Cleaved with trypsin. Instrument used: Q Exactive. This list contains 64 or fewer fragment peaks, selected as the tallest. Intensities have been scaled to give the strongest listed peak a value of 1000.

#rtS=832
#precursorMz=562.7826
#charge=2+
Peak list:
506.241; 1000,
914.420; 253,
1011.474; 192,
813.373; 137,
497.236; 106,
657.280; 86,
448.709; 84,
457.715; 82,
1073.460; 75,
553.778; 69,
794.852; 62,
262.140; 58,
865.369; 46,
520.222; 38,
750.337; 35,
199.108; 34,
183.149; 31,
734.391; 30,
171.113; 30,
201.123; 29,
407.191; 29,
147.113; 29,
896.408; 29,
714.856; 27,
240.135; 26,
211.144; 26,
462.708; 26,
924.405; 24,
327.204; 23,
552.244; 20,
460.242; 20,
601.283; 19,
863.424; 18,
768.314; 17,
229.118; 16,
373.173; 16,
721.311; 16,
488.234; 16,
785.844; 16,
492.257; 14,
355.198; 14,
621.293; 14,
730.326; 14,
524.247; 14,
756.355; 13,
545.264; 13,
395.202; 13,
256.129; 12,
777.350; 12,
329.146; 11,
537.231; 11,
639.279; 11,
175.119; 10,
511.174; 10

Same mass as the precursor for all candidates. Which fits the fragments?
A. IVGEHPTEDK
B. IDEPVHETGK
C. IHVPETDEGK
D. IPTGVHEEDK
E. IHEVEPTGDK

D; IPTGVHEEDK. Tally of matched b and y ions: 6 for A, 4 for B, 3 for C, 14 for D and 5 for E.

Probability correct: 0.99
Peak assignments:
m/z 147.113: y1
m/z 171.113: PT-CO internal
m/z 183.149: a2
m/z 199.108: PT internal
m/z 211.144: b2
m/z 256.129: PTG internal
m/z 262.140: y2
m/z 329.146: y5++
m/z 355.198: PTGV internal
m/z 373.173: y3-H2O
m/z 395.202: TGVH internal
m/z 407.191: y7++
m/z 448.709: y8-H2O++
m/z 457.715: y8++
m/z 492.257: PTGVH internal
m/z 497.236: y9-H2O++
m/z 506.241: y9++
m/z 511.174: HEED internal
m/z 520.222: y4
m/z 553.778: parent-H2O++
m/z 639.279: y5-H2O
m/z 657.280: y5
m/z 756.355: y6
m/z 813.373: y7
m/z 863.424: b8
m/z 896.408: y8-H2O
m/z 914.420: y8
m/z 1011.474: y9